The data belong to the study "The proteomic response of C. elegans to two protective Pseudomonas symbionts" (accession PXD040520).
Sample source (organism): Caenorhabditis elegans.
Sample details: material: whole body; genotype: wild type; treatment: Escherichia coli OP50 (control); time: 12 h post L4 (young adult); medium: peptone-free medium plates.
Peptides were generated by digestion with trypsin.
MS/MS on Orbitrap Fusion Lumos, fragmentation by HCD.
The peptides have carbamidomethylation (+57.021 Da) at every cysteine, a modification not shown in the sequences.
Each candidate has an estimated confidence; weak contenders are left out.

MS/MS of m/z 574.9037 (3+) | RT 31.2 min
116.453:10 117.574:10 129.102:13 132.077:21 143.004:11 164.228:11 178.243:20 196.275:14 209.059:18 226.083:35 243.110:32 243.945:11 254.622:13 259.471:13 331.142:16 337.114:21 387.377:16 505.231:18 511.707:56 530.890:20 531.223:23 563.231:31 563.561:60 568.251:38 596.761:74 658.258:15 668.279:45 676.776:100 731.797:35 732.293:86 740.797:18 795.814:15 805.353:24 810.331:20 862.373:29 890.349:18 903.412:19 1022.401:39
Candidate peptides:
1. NQQCGLCGHYDNEK | 99%
PTMs: only the fixed ones
Monoisotopic mass: 1721.6886 Da
Explained intensity: 57%
Bonds covered: 8 of 13
Organism: Caenorhabditis elegans
Neutral mass: 1721.689 Da
What each peak is: {"y1-H2O": 129.102, "b2-NH3": 226.083, "b2": 243.110, "y4": 505.231, "y8++": 511.707, "y9++": 568.251, "y10++": 596.761, "b11-H2O++": 658.258, "y11++": 676.776, "y12-H2O++": 731.797, "y12-NH3++": 732.293, "y12++": 740.797, "y6": 805.353, "y7": 862.373, "y8": 1022.401}